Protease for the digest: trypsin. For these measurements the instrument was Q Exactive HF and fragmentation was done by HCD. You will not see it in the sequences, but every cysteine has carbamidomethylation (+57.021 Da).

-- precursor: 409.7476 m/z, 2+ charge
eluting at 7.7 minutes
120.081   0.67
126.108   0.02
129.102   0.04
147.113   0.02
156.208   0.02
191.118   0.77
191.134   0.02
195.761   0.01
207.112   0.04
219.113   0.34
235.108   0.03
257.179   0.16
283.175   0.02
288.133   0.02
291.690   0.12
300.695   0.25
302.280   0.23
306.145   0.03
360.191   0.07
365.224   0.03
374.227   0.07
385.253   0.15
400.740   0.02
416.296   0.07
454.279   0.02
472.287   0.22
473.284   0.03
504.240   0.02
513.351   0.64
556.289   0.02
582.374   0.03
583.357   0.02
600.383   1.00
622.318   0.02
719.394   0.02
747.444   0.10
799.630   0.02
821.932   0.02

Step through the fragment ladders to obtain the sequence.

The precursor sits at m/z 409.7476 with charge 2+, so the neutral mass is 817.481 Da.

The y-ion series, read from the C-terminus, with a start of 19.018 (water plus a proton):
y1 147.113: +128.095 = K
y3 416.296: +269.183 = maybe L/I + R; order not shown
y4 513.351: +97.055 = P
y5 600.383: +87.032 = S
y6 747.444: +147.061 = F
Last y ion to MH+: 71.04 = A

b-ion ladder, read starting at the N-terminus, from a single proton (1.007):
b2 219.113: +218.106 = maybe A + F; order not shown
b3 306.145: +87.032 = S

Combined: AFSP[gap 269.183]K. These steps give only the mass of each gap.

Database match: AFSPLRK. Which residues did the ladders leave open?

- LR: calculated 269.185, observed 269.183
Peptide mass: 817.481 Da (calculated).

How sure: 0.99
Fragment annotation: 120.08: immonium F; 129.10: y1-H2O+; 147.11: y1+; 191.12: a2+; 207.11: int(FS-CO); 219.11: b2+; 235.11: int(FS); 257.18: y4++; 288.13: b3-H2O+; 291.69: y5-H2O++; 300.70: y5++; 306.15: b3+; 365.22: y6-H2O++; 374.23: y6++; 400.74: prec-H2O++; 416.30: y3+; 454.28: int(SPLR); 513.35: y4+; 582.37: y5-H2O+; 583.36: y5-NH3+; 600.38: y5+; 747.44: y6+